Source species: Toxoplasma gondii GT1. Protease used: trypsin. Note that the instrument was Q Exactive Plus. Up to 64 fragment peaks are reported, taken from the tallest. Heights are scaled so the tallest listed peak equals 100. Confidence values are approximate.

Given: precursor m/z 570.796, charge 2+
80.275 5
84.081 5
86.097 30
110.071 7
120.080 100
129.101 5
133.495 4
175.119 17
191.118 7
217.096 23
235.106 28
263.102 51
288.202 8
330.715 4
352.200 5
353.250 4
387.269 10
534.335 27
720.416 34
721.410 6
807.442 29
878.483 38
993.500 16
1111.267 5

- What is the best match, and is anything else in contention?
  FDASWFIVR
Estimated confidence: high, 99%

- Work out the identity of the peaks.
  120.080 Imm-F
263.102 b2
878.483 y7
720.416 y5
86.097 Imm-L/I
807.442 y6
235.106 a2
534.335 y4
175.119 y1
993.500 y8
387.269 y3
352.200 y5-NH3++

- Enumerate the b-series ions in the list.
  b2.

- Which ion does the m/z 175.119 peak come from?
  The signal at m/z 175.119 corresponds to y1, namely the last residue (R), charge 1+.

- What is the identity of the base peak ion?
  m/z 120.080 = Imm-F; the immonium ion of phenylalanine.